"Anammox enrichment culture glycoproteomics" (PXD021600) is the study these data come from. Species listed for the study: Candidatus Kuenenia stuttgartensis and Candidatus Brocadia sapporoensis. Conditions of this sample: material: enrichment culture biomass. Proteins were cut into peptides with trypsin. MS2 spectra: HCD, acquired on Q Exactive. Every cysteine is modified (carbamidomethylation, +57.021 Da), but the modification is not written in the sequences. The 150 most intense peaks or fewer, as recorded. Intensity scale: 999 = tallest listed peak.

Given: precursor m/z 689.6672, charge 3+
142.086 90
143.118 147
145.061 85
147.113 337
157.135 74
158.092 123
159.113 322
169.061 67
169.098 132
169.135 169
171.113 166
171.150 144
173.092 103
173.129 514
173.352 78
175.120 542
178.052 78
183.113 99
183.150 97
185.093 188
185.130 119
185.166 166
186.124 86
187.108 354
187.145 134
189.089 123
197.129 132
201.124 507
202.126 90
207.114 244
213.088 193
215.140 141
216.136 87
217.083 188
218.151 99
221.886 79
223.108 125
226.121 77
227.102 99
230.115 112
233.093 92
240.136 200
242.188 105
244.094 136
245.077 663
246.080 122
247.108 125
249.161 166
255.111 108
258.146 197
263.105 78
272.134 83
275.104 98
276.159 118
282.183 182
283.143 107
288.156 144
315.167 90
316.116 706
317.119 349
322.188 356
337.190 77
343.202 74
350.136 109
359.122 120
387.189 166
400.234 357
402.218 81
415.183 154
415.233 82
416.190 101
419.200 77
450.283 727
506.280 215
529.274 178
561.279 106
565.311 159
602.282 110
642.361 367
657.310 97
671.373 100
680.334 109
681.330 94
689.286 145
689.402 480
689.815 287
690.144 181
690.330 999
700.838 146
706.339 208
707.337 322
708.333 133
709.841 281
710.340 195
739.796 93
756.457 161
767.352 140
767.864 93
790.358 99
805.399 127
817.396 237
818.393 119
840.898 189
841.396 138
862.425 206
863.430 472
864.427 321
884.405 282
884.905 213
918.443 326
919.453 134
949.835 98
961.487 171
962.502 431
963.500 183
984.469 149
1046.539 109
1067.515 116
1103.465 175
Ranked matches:
1. VSISFDGADEKTHDDFRK: 0.99
Modified residues: none
Formula: C89H135N25O32
Theoretical neutral mass: 2065.9705 Da
Error: +4.5 ppm
Intensity explained: 24%
Precursor neutral mass: 2065.980 Da
Residues whose order the peaks leave open: S4-F5, A8-E10, F16-R17
Fragment annotation:
147.113	y1
159.113	a2
169.098	b2-H2O
187.108	b2
244.094	internal DGA
282.183	b3-H2O
288.156	internal SIS
350.136	internal SFD
359.122	internal DGAD
450.283	y3
565.311	y4
680.334	y5
700.838	y12-H2O^2
706.339	b7
709.841	y12^2
710.340	y12^2 13C
767.352	y13^2
817.396	y6
818.393	y6 13C
884.405	y15^2
884.905	y15^2 13C
918.443	y7
919.453	y7 13C
984.469	y17^2
1046.539	y8
Probable co-eluting peptide: DEAVVGVGAGQMSR (2+), giving y1 175.120, b2 245.077, b3 316.116, b4 415.183, y8 805.399, y9 862.425, y10 961.487